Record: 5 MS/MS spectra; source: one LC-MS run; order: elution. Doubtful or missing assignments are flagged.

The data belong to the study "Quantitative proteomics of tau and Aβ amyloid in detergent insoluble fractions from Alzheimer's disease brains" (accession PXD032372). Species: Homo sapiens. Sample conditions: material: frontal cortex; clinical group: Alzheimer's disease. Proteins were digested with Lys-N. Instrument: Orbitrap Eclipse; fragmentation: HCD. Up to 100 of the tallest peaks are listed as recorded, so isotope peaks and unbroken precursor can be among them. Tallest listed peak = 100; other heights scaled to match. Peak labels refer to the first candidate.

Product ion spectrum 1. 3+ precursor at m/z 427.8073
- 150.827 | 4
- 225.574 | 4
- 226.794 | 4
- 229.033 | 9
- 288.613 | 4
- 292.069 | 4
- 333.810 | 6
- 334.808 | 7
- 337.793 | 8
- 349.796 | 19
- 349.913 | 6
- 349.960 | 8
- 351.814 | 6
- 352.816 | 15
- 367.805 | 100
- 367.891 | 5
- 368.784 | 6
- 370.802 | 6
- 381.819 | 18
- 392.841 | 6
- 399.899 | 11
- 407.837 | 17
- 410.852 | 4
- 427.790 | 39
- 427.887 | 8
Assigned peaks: none made
Matches: unidentified

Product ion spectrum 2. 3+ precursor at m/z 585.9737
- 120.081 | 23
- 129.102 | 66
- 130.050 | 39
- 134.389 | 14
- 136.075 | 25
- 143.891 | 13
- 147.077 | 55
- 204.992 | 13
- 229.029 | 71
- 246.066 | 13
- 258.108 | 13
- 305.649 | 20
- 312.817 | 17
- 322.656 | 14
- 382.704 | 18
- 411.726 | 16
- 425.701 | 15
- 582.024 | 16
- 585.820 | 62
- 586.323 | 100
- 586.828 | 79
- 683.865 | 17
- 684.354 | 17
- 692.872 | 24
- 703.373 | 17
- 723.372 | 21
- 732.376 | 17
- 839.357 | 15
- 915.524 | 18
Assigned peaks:
mz,ion
147.08,y1
305.65,b5²⁺
723.37,b6
411.73,b7²⁺
692.87,b12²⁺
130.05,y1-NH3
258.11,y2-NH3
683.87,b12-H2O²⁺
684.35,b12-NH3²⁺
732.38,b13-H2O²⁺
120.08,imm. F
Matches: {"KNHTEIVFARTSPQQ": "90%"}

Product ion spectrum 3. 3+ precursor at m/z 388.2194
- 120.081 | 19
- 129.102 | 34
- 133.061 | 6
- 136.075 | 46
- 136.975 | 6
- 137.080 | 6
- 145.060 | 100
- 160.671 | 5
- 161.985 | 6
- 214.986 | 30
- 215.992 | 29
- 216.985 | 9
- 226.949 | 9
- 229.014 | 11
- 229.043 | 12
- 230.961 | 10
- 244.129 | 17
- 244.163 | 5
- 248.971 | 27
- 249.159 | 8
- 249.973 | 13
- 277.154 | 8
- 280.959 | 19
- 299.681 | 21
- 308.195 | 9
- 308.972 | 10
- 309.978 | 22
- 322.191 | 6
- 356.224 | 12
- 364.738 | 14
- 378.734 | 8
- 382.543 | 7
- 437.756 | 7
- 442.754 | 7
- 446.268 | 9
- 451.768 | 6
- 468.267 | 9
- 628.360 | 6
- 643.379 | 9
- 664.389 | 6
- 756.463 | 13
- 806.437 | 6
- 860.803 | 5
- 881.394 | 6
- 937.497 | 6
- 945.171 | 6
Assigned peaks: none made
Matches: no peptide assigned

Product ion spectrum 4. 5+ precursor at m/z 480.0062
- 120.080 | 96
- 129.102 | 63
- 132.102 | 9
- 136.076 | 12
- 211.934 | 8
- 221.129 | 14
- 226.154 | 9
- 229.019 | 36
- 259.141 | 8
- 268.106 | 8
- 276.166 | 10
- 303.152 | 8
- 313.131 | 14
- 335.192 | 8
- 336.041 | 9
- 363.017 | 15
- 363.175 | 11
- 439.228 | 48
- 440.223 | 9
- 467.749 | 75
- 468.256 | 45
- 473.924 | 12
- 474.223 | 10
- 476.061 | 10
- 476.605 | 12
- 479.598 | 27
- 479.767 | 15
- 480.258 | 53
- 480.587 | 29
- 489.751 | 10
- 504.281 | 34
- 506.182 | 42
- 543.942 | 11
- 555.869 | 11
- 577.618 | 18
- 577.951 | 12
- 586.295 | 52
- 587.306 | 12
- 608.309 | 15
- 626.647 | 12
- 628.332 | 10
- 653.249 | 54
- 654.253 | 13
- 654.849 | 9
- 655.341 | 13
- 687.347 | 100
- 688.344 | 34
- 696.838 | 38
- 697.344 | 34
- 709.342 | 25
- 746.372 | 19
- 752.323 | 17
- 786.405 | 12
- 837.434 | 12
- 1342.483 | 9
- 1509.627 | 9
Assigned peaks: none made
Matches: not identified
Seems to contain ions of: KGC[+57.0215]C[+57.0215]FVTFYTR, charge 3, m/z 480.22; its peaks: y2 276.17, y3 439.23, b4 506.18, y4 586.30, b5 653.25, y5 687.35, b6 752.32

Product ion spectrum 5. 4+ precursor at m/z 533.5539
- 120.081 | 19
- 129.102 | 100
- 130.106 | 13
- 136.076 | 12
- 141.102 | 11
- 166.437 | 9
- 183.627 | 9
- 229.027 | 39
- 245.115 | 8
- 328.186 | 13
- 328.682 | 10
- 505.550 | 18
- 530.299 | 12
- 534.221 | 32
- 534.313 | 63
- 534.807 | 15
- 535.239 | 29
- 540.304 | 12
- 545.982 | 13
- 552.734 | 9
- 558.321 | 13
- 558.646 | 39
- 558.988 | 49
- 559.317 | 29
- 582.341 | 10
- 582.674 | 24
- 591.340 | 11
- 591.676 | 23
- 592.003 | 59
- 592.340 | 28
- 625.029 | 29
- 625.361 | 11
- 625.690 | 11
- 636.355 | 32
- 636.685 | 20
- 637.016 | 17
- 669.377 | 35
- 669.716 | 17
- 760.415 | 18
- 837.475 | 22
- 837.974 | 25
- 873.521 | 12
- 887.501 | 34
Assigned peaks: none made
Matches: no confident match